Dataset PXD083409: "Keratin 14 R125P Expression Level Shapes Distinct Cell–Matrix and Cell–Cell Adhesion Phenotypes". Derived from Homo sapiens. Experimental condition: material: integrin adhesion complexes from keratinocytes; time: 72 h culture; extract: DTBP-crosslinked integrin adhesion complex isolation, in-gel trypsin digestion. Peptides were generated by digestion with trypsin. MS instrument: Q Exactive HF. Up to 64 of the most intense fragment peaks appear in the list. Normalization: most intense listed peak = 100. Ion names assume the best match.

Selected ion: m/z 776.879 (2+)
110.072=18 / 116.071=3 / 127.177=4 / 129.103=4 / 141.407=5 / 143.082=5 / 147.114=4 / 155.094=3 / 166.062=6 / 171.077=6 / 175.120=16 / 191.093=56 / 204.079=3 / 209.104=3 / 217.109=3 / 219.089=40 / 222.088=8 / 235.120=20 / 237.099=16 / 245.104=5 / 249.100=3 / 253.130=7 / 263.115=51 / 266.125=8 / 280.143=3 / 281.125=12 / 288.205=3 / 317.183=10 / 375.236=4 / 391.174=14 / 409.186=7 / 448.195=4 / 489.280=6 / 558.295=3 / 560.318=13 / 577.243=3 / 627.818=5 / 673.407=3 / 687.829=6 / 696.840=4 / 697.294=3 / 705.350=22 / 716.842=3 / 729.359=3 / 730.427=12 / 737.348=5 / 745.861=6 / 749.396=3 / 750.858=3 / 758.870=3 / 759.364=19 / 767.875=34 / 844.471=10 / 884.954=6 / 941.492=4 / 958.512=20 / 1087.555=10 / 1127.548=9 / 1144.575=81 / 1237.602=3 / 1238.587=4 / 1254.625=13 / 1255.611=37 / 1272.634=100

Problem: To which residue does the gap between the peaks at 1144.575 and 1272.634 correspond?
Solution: With a residue mass of 128.059, glutamine (Q) matches the gap of 128.059.

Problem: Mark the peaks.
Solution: {"y1": 175.120, "y2": 288.205, "y3": 375.236, "y4": 489.280, "y5": 560.318, "y6": 673.407, "y7": 730.427, "y8": 844.471, "y9": 958.512, "y10": 1087.555, "y11": 1144.575, "y12": 1272.634, "y13^2": 705.350, "b2": 281.125, "b3": 409.186, "y9-NH3": 941.492, "y11-NH3": 1127.548, "y12-H2O": 1254.625, "y12-NH3": 1255.611, "y12-H2O^2": 627.818, "y13-NH3^2": 696.840, "b2-H2O": 263.115, "b3-H2O": 391.174, "b4-H2O": 448.195, "b5-H2O": 577.243, "a1": 116.071, "a2": 253.130, "precursor-H2O^2": 767.875, "internal-HQ": 266.125, "imm(H)": 110.072}

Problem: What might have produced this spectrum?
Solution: [+42.0106]-THQGENNGLANSIR
How sure: highly likely

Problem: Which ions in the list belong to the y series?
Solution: y1, y2, y3, y4, y5, y6, y7, y8, y9, y10, y11, y12 and y13.